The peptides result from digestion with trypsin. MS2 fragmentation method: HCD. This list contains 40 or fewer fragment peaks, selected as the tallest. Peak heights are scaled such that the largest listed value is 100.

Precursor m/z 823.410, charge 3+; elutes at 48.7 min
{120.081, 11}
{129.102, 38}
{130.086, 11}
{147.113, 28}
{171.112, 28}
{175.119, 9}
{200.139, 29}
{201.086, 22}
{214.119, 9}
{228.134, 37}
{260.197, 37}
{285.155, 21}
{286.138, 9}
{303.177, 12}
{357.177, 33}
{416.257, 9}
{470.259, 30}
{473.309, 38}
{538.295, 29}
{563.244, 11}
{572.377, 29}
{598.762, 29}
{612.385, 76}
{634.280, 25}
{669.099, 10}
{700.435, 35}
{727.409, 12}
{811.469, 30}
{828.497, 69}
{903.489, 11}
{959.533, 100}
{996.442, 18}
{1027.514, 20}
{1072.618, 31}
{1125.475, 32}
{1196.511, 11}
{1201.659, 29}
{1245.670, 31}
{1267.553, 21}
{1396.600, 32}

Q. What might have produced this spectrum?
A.
1. (ac)-KNPGVGNGDDEAAELMQQVNVLK, probability 0.99

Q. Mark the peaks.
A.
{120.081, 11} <unknown>
{129.102, 38} <y1-H2O>
{130.086, 11} <y1-NH3>
{147.113, 28} <y1>
{171.112, 28} <b1>
{175.119, 9} <unknown>
{200.139, 29} <internal QV-CO>
{201.086, 22} <internal EA>
{214.119, 9} <internal VN>
{228.134, 37} <internal QV>
{260.197, 37} <y2>
{285.155, 21} <b2>
{286.138, 9} <unknown>
{303.177, 12} <unknown>
{357.177, 33} <unknown>
{416.257, 9} <unknown>
{470.259, 30} <unknown>
{473.309, 38} <y4>
{538.295, 29} <b5>
{563.244, 11} <b11++>
{572.377, 29} <y5>
{598.762, 29} <b12++>
{612.385, 76} <unknown>
{634.280, 25} <b13++>
{669.099, 10} <unknown>
{700.435, 35} <y6>
{727.409, 12} <unknown>
{811.469, 30} <y7-NH3>
{828.497, 69} <y7>
{903.489, 11} <unknown>
{959.533, 100} <y8>
{996.442, 18} <b10>
{1027.514, 20} <unknown>
{1072.618, 31} <y9>
{1125.475, 32} <b11>
{1196.511, 11} <b12>
{1201.659, 29} <y10>
{1245.670, 31} <unknown>
{1267.553, 21} <b13>
{1396.600, 32} <b14>

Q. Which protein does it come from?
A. Microtubule-associated protein RP/EB family member 1 (MAPRE1, Q15691), residues 182 to 204.

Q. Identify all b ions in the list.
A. b1, b2, b5, b10, b11, b12, b13 and b14.

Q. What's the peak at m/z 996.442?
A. m/z 996.442, ion b10, the first 10 residues (KNPGVGNGDD), charge 1+.

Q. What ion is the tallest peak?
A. The peak at m/z 959.533 belongs to y8, i.e. the last 8 residues (MQQVNVLK), charge 1+.